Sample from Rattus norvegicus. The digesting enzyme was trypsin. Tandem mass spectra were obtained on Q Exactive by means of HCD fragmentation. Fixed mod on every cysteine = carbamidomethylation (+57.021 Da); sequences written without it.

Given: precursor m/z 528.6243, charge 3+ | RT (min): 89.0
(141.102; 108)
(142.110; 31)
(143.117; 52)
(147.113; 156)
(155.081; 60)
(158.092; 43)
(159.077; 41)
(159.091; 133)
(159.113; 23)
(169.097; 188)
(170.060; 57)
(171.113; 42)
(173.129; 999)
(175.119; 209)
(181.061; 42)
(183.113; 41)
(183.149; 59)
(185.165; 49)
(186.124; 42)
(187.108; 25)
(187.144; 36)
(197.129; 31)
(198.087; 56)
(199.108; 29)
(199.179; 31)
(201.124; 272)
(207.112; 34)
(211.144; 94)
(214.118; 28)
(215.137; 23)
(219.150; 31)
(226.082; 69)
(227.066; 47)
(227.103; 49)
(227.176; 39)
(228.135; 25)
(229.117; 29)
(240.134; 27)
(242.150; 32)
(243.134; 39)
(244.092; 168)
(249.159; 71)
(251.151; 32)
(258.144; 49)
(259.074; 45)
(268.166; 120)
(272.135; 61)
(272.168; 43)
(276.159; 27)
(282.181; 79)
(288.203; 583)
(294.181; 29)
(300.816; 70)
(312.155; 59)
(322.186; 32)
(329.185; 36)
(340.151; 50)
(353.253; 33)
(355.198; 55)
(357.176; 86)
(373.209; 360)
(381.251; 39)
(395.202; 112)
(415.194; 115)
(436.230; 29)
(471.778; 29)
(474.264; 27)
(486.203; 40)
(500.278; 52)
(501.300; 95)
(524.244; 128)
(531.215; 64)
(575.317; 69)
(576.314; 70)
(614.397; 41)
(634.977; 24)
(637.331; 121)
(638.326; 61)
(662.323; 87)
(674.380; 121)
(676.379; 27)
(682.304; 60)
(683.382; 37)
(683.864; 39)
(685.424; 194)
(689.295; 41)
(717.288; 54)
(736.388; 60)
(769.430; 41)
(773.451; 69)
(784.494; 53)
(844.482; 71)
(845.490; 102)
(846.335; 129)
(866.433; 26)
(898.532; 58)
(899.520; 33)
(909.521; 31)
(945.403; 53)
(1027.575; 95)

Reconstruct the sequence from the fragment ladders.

Precursor record: m/z 528.6243 | charge 3+ | neutral mass 1582.851 Da.

The y ions, taken from the C-terminus, build up from water plus a proton (19.018):
y1 147.113: +128.095 = K
y2 276.159: +129.046 = E
y3 373.209: +97.050 = P
y4 501.300: +128.091 = K
y5 614.397: +113.097 = L/I
y6 685.424: +71.027 = A
y7 784.494: +99.070 = V
y8 898.532: +114.038 = N
y9 1027.575: +129.043 = E
Difference between MH+ and the last y ion: 556.28 = an open gap

b series, read from the N-terminus, beginning at a proton (1.007):
b2 201.124: +200.117 = a gap that could be L/I + S, or T + V
b3 329.185: +128.061 = Q

Joining the ladders at b 329.185 and y 1027.575: 228.11 = a gap that could be D + L/I, or E + V, or M + P, or N + N

Putting the steps together: {200.117}Q{228.11}ENVALKPEK. This is not a full sequence. L = Leu or Ile.

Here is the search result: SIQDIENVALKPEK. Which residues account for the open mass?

SI accounts for the 200.117 gap (calc. 200.116).
DI accounts for the 228.11 gap (calc. 228.111).
Total: 1582.857 Da calculated, 1582.851 Da from the precursor.

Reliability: very strong, 99%
Peak identities: y1 147.11, a2 173.13, b2-H2O 183.11, y3²⁺ 187.11, b2 201.12, y4-H2O²⁺ 242.15, y4²⁺ 251.15, y2-H2O 258.14, y2 276.16, b3-NH3 312.16, b3 329.19, y3-H2O 355.20, internal IQD 357.18, y3 373.21, y4 501.30, y5 614.40, y12-H2O²⁺ 683.38, y12-NH3²⁺ 683.86, y6 685.42, y7 784.49, y8 898.53, y9 1027.58
Probably co-isolated: RDDGSWEVIEGYR/3 at m/z 527.91, with y1 175.12, b2 272.14, y3 395.20, y4 524.24, b5 531.22, y5 637.33, b7 846.34, b8 945.40